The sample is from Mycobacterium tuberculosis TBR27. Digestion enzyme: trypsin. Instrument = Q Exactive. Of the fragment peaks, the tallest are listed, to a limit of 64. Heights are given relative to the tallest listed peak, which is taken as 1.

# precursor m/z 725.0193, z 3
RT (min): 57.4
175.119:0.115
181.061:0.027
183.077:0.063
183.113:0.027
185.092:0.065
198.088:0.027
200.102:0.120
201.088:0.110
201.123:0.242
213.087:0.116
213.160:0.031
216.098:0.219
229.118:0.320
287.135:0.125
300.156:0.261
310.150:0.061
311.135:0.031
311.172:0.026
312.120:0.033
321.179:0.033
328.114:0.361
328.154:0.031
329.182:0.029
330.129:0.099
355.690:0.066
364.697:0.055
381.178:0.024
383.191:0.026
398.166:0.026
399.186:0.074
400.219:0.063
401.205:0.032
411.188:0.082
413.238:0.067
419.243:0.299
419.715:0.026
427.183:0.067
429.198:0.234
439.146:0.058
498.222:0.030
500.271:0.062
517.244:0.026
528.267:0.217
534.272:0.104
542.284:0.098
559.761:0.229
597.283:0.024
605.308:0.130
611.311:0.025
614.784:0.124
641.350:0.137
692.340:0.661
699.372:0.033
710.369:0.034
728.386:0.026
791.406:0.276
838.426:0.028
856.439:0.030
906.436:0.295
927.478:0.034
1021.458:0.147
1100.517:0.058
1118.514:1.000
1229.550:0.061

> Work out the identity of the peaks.
175.12 y1 +R, 419.24 y3 +ML, 534.27 y4 +D, 605.31 y5 +A, 692.34 y6 +S, 791.41 y7 +V, 906.44 y8 +D, 1021.46 y9 +D, 1118.51 y10 +P, 559.76 y10++, 229.12 b2 +VE, 300.16 b3 +A, 429.20 b4 +E, 528.27 b5 +V, 641.35 b6 +L, 728.39 b7 +S, 856.44 b8 +Q, 927.48 b9 +A, 517.24 y4-NH3, 1229.55 y11-NH3, 614.78 y11-H2O++, 411.19 b4-H2O, 710.37 b7-H2O, 838.43 b8-H2O, 201.12 a2, 401.21 a4, 500.27 a5, 183.08 internal-EA-H2O, 185.09 internal-PD-CO, 198.09 internal-SQ-H2O, 200.10 internal-QA, 201.09 internal-EA, 213.09 internal-PD, 213.16 internal-VL, 216.10 internal-SQ, 287.14 internal-SQA, 311.17 internal-LSQ-H2O, 312.12 internal-EAE-H2O, 328.11 internal-PDD, 329.18 internal-LSQ, 330.13 internal-EAE, 400.22 internal-LSQA, 413.24 internal-AEVL, 427.18 internal-PDDV

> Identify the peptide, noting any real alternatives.
VEAEVLSQAQPDDVSADMLR (firm, 99%)